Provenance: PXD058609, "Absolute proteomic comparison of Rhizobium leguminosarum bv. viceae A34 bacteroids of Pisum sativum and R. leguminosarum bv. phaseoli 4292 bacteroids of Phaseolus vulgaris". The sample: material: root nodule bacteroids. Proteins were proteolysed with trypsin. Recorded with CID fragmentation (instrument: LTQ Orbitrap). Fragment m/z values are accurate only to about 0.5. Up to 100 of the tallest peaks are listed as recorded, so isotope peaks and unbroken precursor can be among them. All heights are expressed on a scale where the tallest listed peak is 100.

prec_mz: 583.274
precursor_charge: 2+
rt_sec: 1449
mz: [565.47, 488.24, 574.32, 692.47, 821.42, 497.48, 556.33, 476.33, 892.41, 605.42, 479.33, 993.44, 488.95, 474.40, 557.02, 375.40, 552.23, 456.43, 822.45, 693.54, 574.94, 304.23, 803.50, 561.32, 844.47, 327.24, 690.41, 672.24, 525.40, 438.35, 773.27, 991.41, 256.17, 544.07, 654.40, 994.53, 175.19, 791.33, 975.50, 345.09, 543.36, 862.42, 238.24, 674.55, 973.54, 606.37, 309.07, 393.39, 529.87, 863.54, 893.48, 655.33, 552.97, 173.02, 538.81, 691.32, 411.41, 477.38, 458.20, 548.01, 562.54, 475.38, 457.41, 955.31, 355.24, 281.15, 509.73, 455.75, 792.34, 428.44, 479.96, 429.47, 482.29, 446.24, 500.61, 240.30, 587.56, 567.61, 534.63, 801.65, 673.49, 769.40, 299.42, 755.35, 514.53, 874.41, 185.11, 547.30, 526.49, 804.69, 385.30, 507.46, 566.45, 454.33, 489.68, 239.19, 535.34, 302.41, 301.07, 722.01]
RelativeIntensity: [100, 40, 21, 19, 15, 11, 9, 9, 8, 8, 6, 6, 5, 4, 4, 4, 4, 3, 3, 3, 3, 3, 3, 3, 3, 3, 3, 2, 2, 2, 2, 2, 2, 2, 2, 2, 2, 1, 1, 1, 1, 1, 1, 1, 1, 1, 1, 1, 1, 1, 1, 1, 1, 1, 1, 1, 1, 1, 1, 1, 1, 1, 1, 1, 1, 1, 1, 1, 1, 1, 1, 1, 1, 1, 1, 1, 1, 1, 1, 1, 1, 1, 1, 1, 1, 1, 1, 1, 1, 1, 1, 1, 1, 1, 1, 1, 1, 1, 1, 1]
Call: ATTAESETAER 99%
Mods: none
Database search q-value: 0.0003
Neutral mass: 1164.533 Da
Peak assignments: y2 (304.23), b4-H2O (327.24), y3 (375.40), b5-H2O (456.43), b5-H2O M+1 (457.41), b5 (474.40), b5 M+1 (475.38), y4 (476.33), y4 M+1 (477.38), y9-H2O^2 (488.24), y9^2 (497.48), b6 (561.32), precursor-H2O^2 (574.32), y5 (605.42), y5 M+1 (606.37), b7-H2O (672.24), b7 (690.41), b7 M+1 (691.32), y6 (692.47), y6 M+1 (693.54), y7-H2O (803.50), y7-H2O M+1 (804.69), y7 (821.42), y7 M+1 (822.45), b9-H2O (844.47), y8 (892.41), y8 M+1 (893.48), y9 (993.44), y9 M+1 (994.53)